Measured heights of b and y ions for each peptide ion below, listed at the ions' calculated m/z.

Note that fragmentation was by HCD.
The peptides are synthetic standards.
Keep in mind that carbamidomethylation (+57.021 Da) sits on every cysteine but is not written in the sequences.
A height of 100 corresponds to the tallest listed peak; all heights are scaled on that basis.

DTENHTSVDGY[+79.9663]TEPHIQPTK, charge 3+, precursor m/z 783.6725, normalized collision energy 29
- 147.113, int 18 [y1]
- 217.082, int 7 [b2]
- 248.160, int 9 [y2]
- 345.213, int 67 [y3]
- 346.124, int 3 [b3]
- 362.211, int 7 [y6++]
- 410.737, int 100 [y7++]
- 460.167, int 2 [b4]
- 473.272, int 11 [y4]
- 475.259, int 3 [y8++]
- 525.783, int 10 [y9++]
- 586.356, int 15 [y5]
- 597.226, int 18 [b5]
- 647.297, int 2 [y10++]
- 650.230, int 6 [b11++]
- 675.808, int 34 [y11++]
- 698.274, int 13 [b6]
- 700.754, int 4 [b12++]
- 723.415, int 11 [y6]
- 733.322, int 15 [y12++]
- 765.275, int 4 [b13++]
- 782.856, int 6 [y13++]
- 785.306, int 9 [b7]
- 820.468, int 89 [y7]
- 826.372, int 13 [y14++]
- 876.896, int 18 [y15++]
- 882.331, int 16 [b15++]
- 884.374, int 15 [b8]
- 938.873, int 17 [b16++]
- 945.425, int 13 [y16++]
- 999.401, int 26 [b9]
- 1002.902, int 50 [b17++]
- 1050.558, int 13 [y9]
- 1056.423, int 13 [b10]
- 1101.952, int 7 [b19++]
- 1299.453, int 9 [b11]
- 1350.609, int 3 [y11]
- 1529.543, int 24 [b13]

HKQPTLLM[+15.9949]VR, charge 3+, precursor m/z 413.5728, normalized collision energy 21
- 175.119, int 11 [y1]
- 266.161, int 6 [b2]
- 267.657, int 17 [y4++]
- 296.664, int 50 [b5++]
- 324.199, int 11 [y5++]
- 353.206, int 56 [b6++]
- 394.220, int 17 [b3]
- 409.748, int 22 [b7++]
- 421.223, int 50 [y3]
- 423.249, int 17 [y7++]
- 532.800, int 6 [b9++]
- 534.307, int 100 [y4]
- 551.326, int 17 [y9++]
- 592.320, int 6 [b5]
- 647.391, int 89 [y5]
- 705.404, int 6 [b6]
- 748.439, int 11 [y6]

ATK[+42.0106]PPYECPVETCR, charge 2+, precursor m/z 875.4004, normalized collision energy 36
- 175.119, int 6 [y1]
- 335.150, int 4 [y2]
- 343.198, int 4 [b3]
- 436.197, int 17 [y3]
- 461.199, int 4 [y7++]
- 565.240, int 8 [y4]
- 655.779, int 22 [y10++]
- 664.308, int 4 [y5]
- 704.305, int 100 [y11++]
- 761.361, int 46 [y6]
- 921.392, int 43 [y7]
- 1050.434, int 32 [y8]
- 1213.498, int 25 [y9]
- 1310.550, int 55 [y10]
- 1407.603, int 59 [y11]

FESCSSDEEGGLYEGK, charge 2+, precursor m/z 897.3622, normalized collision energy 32
- 147.113, int 8 [y1]
- 204.134, int 63 [y2]
- 277.118, int 100 [b2]
- 333.177, int 40 [y3]
- 364.150, int 26 [b3]
- 496.240, int 71 [y4]
- 524.181, int 3 [b4]
- 609.324, int 16 [y5]
- 666.346, int 23 [y6]
- 698.245, int 2 [b6]
- 715.791, int 4 [y13++]
- 723.367, int 76 [y7]
- 813.272, int 3 [b7]
- 852.410, int 43 [y8]
- 981.452, int 37 [y9]
- 1096.479, int 39 [y10]
- 1183.511, int 61 [y11]
- 1185.400, int 3 [b11]
- 1270.543, int 82 [y12]
- 1430.574, int 18 [y13]
- 1517.606, int 49 [y14]
- 1647.612, int 2 [b15]

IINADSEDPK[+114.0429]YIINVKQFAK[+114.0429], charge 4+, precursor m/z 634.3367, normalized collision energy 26
- 227.175, int 100 [b2]
- 261.156, int 100 [y1]
- 332.193, int 33 [y2]
- 341.218, int 34 [b3]
- 527.282, int 24 [b5]
- 531.309, int 24 [y8++]
- 559.654, int 35 [y12+++]
- 607.320, int 14 [y4]
- 680.823, int 12 [b11++]
- 708.364, int 36 [y16+++]
- 732.043, int 47 [y17+++]
- 735.415, int 35 [y5]
- 770.057, int 62 [y18+++]
- 807.752, int 38 [y19+++]
- 834.483, int 34 [y6]
- 838.978, int 77 [y12++]
- 858.384, int 15 [b8]
- 896.491, int 14 [y13++]
- 948.526, int 76 [y7]
- 1004.529, int 30 [y15++]
- 1061.610, int 34 [y8]
- 1062.042, int 61 [y16++]
- 1097.561, int 28 [y17++]
- 1174.694, int 13 [y9]

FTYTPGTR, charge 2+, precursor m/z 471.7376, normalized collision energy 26
- 175.119, int 1 [y1]
- 215.624, int 7 [y4++]
- 249.123, int 24 [b2]
- 266.148, int 1 [y5++]
- 333.188, int 1 [y3]
- 412.187, int 1 [b3]
- 430.241, int 57 [y4]
- 531.289, int 32 [y5]
- 694.352, int 100 [y6]
- 795.400, int 24 [y7]

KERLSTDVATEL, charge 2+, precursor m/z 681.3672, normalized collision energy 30
- 132.102, int 10 [y1]
- 261.145, int 27 [y2]
- 362.192, int 31 [y3]
- 415.722, int 20 [b7++]
- 433.229, int 12 [y4]
- 465.256, int 35 [b8++]
- 500.775, int 61 [b9++]
- 551.299, int 83 [b10++]
- 615.820, int 100 [b11++]
- 830.437, int 55 [b7]
- 929.505, int 47 [b8]
- 1000.542, int 88 [b9]
- 1101.590, int 41 [b10]
- 1230.632, int 15 [b11]

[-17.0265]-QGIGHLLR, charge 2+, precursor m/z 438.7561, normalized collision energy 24
- 169.061, int 1 [b2]
- 175.119, int 52 [y1]
- 269.677, int 60 [y4++]
- 282.145, int 14 [b3]
- 288.203, int 68 [y2]
- 298.187, int 87 [y5++]
- 339.166, int 5 [b4]
- 354.729, int 22 [y6++]
- 383.240, int 5 [y7++]
- 401.287, int 100 [y3]
- 476.225, int 64 [b5]
- 538.346, int 23 [y4]
- 589.309, int 26 [b6]
- 595.367, int 22 [y5]
- 702.393, int 16 [b7]